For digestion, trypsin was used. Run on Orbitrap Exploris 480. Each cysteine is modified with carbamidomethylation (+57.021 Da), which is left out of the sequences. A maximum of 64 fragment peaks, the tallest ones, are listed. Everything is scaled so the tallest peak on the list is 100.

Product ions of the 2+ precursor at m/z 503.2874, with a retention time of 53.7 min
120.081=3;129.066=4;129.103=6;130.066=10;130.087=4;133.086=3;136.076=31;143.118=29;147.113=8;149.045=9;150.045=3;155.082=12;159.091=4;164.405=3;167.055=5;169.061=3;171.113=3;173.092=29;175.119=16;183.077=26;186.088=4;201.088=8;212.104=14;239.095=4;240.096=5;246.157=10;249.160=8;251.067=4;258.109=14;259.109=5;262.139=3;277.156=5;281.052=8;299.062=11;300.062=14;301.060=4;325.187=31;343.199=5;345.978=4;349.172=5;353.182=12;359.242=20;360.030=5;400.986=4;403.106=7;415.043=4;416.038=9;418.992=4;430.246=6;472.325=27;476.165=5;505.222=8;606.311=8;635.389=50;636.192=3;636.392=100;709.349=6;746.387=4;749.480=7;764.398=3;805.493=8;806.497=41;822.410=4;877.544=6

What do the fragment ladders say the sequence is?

Taking the precursor at m/z 503.2874 with its charge of 2+, we get a neutral mass of 1004.560 Da.

The y series goes from the C-terminus, and its starting value is water plus a proton (19.018):
y1 175.119: +156.101 = R
y2 246.157: +71.038 = A
y3 359.242: +113.085 = L/I
y4 472.325: +113.083 = L/I
y5 635.389: +163.064 = Y
y7 805.493: +170.104 = a mass that would fit A + V, or G + L/I
From: last y ion; to: whole peptide (MH+); difference: 200.07 = a mass that would fit A + E

We read the b series from the N-terminus, starting from a proton (1.007):
b2 201.088: +200.081 = a mass that would fit A + E
b3 258.109: +57.021 = G

Between the cleavages of b 258.109 and y 635.389, by the precursor mass: 113.08 = L/I

What the steps support is {200.081}GLYLLAR; they leave the rest open. Leu and Ile weigh the same, so both are written L.

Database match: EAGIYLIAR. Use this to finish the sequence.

200.081 = EA (calculated 200.080)
Peptide mass: 1004.565 Da (calculated).

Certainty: firm
Identified fragments:
| m/z | ion |
|---|---|
| 136.076 | imm. Y |
| 173.092 | a2 |
| 175.119 | y1 |
| 183.077 | b2-H2O |
| 201.088 | b2 |
| 240.096 | b3-H2O |
| 246.157 | y2 |
| 258.109 | b3 |
| 353.182 | b4-H2O |
| 359.242 | y3 |
| 472.325 | y4 |
| 635.389 | y5 |
| 805.493 | y7 |